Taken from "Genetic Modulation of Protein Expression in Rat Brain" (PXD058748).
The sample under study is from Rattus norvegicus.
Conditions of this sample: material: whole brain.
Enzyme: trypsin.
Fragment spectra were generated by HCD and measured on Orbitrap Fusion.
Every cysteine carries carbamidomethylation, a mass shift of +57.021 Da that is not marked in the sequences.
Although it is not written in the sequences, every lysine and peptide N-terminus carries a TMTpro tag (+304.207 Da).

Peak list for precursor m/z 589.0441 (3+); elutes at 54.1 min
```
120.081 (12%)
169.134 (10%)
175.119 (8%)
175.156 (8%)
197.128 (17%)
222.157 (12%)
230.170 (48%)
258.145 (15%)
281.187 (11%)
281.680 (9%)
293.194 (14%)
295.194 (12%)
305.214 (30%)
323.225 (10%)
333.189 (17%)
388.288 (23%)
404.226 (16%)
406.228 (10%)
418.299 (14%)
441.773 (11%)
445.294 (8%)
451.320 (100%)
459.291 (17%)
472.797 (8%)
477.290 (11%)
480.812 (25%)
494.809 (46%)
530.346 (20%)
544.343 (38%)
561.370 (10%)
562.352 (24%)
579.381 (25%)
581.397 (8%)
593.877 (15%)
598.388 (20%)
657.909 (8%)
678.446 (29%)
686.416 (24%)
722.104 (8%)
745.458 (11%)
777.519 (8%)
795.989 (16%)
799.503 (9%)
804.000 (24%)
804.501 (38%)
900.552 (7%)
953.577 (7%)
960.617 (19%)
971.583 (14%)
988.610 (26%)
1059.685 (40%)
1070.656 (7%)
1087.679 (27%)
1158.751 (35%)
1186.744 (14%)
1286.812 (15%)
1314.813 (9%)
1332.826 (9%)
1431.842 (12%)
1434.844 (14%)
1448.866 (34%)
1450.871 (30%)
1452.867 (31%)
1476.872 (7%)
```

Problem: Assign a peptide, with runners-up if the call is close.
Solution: IRELTAVVQK
Certainty: very strong, 99%
Other possibilities: none

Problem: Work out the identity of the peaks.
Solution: 281.680 = y2-17^2+, 305.214 = whole tag, 418.299 = b1, 451.320 = y1, 459.291 = b5^2+, 494.809 = b6^2+, 544.343 = b7^2+, 561.370 = y2-18, 562.352 = y2-17, 579.381 = y2, 593.877 = b8^2+, 657.909 = b9^2+, 678.446 = y3, 686.416 = b3-17, 777.519 = y4, 799.503 = b4-17, 900.552 = b5-17, 960.617 = a6, 971.583 = b6-17, 988.610 = b6, 1059.685 = a7, 1070.656 = b7-17, 1087.679 = b7, 1158.751 = a8, 1186.744 = b8, 1286.812 = a9, 1314.813 = b9

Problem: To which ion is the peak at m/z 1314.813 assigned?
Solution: m/z 1314.813: b9, the first 9 residues (IRELTAVVQ), charge 1+.

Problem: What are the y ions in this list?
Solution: y1, y2, y3 and y4.

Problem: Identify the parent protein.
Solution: Small ribosomal subunit protein uS3 (Rps3, P62909), residues 66 to 75; the same sequence is also encoded elsewhere (other genes: 2).

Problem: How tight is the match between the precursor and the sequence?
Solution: m/z (calc) = 589.0446; error = -0.8 ppm.